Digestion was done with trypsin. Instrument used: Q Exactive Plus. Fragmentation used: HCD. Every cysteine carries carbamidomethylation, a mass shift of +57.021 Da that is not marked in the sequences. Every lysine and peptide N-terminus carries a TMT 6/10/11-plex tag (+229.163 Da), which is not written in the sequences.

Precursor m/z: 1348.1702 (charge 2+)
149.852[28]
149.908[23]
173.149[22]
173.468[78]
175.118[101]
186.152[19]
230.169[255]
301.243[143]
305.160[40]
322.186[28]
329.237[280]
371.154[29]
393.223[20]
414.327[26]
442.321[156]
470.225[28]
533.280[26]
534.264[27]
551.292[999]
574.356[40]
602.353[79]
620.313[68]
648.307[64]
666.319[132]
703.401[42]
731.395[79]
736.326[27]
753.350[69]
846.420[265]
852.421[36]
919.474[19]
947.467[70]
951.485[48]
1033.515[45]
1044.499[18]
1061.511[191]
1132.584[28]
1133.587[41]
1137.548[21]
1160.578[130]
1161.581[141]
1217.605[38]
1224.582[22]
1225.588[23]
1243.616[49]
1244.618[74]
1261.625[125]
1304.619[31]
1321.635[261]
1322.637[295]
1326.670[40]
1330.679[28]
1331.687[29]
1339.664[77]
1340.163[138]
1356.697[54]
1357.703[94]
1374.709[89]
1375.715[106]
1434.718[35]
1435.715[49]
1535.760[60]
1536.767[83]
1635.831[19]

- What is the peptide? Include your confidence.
  #1 VLCEDTNVTLPSGEVVSN[+0.9840]GTAFR (very strong)

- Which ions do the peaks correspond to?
  175.118: y1
230.169: cleaved tag
301.243: a1
305.160: y2-NH3
322.186: y2
329.237: b1
371.154: int PSGE
393.223: y3
414.327: a2
442.321: b2
470.225: int PSGEV
533.280: y5-H2O
534.264: y5-NH3
551.292: y5
574.356: a3
602.353: b3
648.307: y6-H2O
666.319: y6
703.401: a4
731.395: b4
736.326: y7-NH3
753.350: y7
846.420: b5
852.421: y8
919.474: a6
947.467: b6
951.485: y9
1033.515: a7
1061.511: b7
1132.584: a8
1137.548: y11
1160.578: b8
1161.581: b8+i
1224.582: y12
1225.588: y12+i
1243.616: b9-H2O
1244.618: b9-H2O+i
1261.625: b9
1304.619: y13-NH3
1321.635: y13
1322.637: y13+i
1339.664: precursor-NH3^2
1340.163: precursor-NH3^2+i
1356.697: b10-H2O
1374.709: b10
1375.715: b10+i
1434.718: y14
1435.715: y14+i
1535.760: y15
1536.767: y15+i

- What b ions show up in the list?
  b1, b2, b3, b4, b5, b6, b7, b8, b9 and b10.

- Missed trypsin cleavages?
  No missed sites.

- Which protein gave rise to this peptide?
  NAD-specific glutamate dehydrogenase (CTHT_0027020, G0S6V6, Chaetomium thermophilum), residues 837 to 859.